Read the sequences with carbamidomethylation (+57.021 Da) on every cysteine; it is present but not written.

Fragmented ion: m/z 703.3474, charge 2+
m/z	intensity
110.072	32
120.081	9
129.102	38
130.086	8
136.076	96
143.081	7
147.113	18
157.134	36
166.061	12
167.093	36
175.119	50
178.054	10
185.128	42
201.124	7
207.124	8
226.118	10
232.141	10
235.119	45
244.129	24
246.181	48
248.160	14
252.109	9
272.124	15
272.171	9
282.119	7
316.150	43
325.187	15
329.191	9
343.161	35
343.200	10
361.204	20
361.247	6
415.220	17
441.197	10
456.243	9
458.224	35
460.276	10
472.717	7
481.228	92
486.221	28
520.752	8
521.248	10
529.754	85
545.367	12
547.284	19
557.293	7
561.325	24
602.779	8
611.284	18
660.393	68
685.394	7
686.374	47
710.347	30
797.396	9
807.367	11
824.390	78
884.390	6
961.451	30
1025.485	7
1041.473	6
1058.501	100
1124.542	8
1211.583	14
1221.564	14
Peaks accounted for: 175.119 is y(1) +R | 547.284 is y(5) | 710.347 is y(6) +Y | 824.390 is y(7) +N | 961.451 is y(8) +H | 481.228 is y(8) 2+ | 1058.501 is y(9) +P | 529.754 is y(9) 2+ | 1221.564 is y(10) +Y | 611.284 is y(10) 2+ | 185.128 is b(2) +AI | 807.367 is y(7)-NH3 | 472.717 is y(8)-NH3 2+ | 1041.473 is y(9)-NH3 | 520.752 is y(9)-H2O 2+ | 602.779 is y(10)-NH3 2+ | 157.134 is a(2) | 201.124 is internal SL | 207.124 is internal PH-CO | 235.119 is internal PH | 252.109 is internal HN | 316.150 is internal SLD | 110.072 is immonium H | 136.076 is immonium Y
Peptide call: AIYPHNYGSLDR (prob. 99%)
Modified residues: none | Monoisotopic mass: 1404.6786 Da | Precursor mass error: +1.2 ppm | Explained intensity: 56% | Cleavages seen: 7 of 11 | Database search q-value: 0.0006 | Source protein: Uncharacterized protein (GEV33_013991, A0A8J6H641) | Residues: 363-374 | Species: Tenebrio molitor | Residues the ladder does not order: A1-I2, G8-D11

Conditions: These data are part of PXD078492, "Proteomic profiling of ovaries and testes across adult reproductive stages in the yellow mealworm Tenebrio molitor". The biological source of the sample is Tenebrio molitor. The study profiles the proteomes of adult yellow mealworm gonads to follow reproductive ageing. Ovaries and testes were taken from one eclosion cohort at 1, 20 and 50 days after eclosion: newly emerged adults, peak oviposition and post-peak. Sample details: material: ovary; time: 1 days post-eclosion. Protease for the digest: trypsin. Fragmentation was carried out by HCD, with Q Exactive HF as the instrument.